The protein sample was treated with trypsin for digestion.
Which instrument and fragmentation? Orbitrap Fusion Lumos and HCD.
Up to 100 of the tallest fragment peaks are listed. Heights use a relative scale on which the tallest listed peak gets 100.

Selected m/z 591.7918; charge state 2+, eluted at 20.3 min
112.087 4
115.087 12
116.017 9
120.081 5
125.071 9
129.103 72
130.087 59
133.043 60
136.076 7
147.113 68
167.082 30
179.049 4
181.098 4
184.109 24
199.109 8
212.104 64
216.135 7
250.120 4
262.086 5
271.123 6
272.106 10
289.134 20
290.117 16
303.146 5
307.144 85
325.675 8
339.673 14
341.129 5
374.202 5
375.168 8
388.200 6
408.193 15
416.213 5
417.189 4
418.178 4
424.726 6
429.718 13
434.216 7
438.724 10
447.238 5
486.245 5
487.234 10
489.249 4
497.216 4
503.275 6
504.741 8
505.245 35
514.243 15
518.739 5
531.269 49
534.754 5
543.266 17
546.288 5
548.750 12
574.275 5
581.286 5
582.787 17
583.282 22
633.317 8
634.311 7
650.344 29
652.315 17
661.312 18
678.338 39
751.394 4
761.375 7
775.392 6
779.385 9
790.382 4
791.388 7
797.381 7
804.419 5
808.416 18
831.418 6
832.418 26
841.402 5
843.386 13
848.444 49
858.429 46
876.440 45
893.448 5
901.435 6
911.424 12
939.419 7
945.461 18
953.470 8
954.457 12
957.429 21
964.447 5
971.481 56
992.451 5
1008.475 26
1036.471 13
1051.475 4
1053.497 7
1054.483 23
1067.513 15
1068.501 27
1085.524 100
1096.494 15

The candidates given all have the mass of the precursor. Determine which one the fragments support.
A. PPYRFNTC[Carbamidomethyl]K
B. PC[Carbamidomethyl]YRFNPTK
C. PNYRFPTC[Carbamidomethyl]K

Choice C (PNYRFPTC[Carbamidomethyl]K).

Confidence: 0.99
Explained peaks: y8 = 1085.52, y2 = 307.14, y1-H2O = 129.10, y1 = 147.11, b2 = 212.10, imm C(cam) = 133.04, y1-NH3 = 130.09, y7 = 971.48, b4 = 531.27, a7 = 848.44, b7-H2O = 858.43, b7 = 876.44, b5 = 678.34, y4 = 505.25, a5 = 650.34, y8-NH3 = 1068.50, a8 = 1008.48, a2 = 184.11, parent-NH3++ = 583.28, y2-H2O = 289.13, y6 = 808.42, b5-NH3 = 661.31, y5 = 652.32, y8++ = 543.27, parent-H2O++ = 582.79, y2-NH3 = 290.12, y8-H2O = 1067.51, y3 = 408.19, b4-NH3 = 514.24, b5++ = 339.67, b8 = 1036.47, b7-H2O++ = 429.72, y7-NH3 = 954.46, b7++ = 438.72, y4-H2O = 487.23, internal PT = 199.11, y7-H2O = 953.47, b3 = 375.17, imm Y = 136.08, internal NYR = 434.22, y6-NH3 = 791.39, a4 = 503.28, b6++ = 388.20, b6 = 775.39, internal NYRF = 581.29, imm F = 120.08, internal TC[Carbamidomethyl] = 262.09, y7++ = 486.25, y8-NH3++ = 534.75, b8++ = 518.74, imm R-NH3 = 112.09, internal PT-H2O = 181.10